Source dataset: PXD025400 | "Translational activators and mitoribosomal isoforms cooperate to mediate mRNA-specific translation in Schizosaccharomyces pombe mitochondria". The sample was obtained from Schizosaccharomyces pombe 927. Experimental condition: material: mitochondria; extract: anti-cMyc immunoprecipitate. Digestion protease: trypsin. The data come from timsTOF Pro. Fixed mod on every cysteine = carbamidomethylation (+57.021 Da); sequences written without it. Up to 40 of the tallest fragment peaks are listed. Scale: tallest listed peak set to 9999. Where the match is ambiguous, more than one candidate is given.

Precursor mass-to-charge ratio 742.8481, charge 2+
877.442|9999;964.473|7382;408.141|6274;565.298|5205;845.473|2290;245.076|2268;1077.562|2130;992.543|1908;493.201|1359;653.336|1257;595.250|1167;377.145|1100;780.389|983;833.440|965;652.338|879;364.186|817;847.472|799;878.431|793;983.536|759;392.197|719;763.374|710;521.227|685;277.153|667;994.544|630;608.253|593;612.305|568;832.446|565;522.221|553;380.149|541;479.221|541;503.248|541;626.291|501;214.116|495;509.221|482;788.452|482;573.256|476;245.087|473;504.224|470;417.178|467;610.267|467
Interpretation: DEYLSPQSPSFSK (0.99)
Mods: none
Formula: C66H97N15O24
Monoisotopic mass: 1483.6831 Da
Error: -1.0 ppm
Intensity explained: 66%
Bond coverage: 7 of 12
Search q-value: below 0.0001
Protein's organism: Schizosaccharomyces pombe
Measured neutral mass: 1483.682 Da
Stretches of unproven order: D1-E2, P9-K13
Marked peaks: 877.442: y8+; 964.473: y9+; 408.141: b3+; 565.298: y5+; 245.076: b2+; 1077.562: y10+; 780.389: y7+; 652.338: y6+; 364.186: y3-NH3+; 763.374: y7-NH3+; 521.227: b4+; 277.153: YL internal; 608.253: b5+; 612.305: y11-NH3++; 380.149: a3+